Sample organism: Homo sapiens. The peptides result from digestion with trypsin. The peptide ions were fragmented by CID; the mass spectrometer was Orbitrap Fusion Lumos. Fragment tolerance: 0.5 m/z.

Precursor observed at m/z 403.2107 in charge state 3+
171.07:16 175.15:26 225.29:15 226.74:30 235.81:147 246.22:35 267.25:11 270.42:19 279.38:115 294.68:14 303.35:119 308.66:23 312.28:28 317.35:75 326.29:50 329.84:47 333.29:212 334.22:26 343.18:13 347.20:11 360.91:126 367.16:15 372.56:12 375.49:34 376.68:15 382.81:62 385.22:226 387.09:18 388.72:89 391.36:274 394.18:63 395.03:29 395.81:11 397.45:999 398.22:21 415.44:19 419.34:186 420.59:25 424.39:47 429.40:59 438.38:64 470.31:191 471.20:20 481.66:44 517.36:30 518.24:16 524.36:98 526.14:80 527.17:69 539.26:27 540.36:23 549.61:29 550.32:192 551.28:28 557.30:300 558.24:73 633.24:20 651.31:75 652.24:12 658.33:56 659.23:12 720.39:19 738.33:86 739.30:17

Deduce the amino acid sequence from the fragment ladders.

Precursor neutral mass is 1206.610 Da (m/z 403.2107, charge state 3+).

The y series goes from the C-terminus, and its starting value is water plus a proton (19.018):
y1 175.15: +156.13 = R
y2 246.22: +71.07 = A
y3 333.29: +87.07 = S
y4 470.31: +137.02 = H
y5 557.30: +86.99 = S
y6 658.33: +101.03 = T
Difference between MH+ and the last y ion: 549.29 = a gap, perhaps M + N, after taking off the terminal +304.21

b ions, from the N-terminus, starting at a proton (1.007):
b1 419.34: +418.33 = N with the terminal +304.21
b2 550.32: +130.98 = M
b3 651.31: +100.99 = T
b4 738.33: +87.02 = S

Match: [TMTpro]-NMTSHSAR, calculated mass 1206.610 Da.

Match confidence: 99%
Peak annotations:
y(1) 175.15
y(2) 246.22
y(3) 333.29
y(4) 470.31
y(4)(2+) 235.81
y(5) 557.30
y(5)(2+) 279.38
y(6) 658.33
y(6)(2+) 329.84
b(1) 419.34
b(2) 550.32
b(3) 651.31
b(4) 738.33
b(5)(2+) 438.38
b(7)(2+) 517.36
b(4)-H2O(2+) 360.91
a(1) 391.36
precursor-H2O(3+) 397.45
y(4) isotope 471.20
b(2) isotope 551.28
y(5) isotope 558.24
b(3) isotope 652.24
y(6) isotope 659.23
b(4) isotope 739.30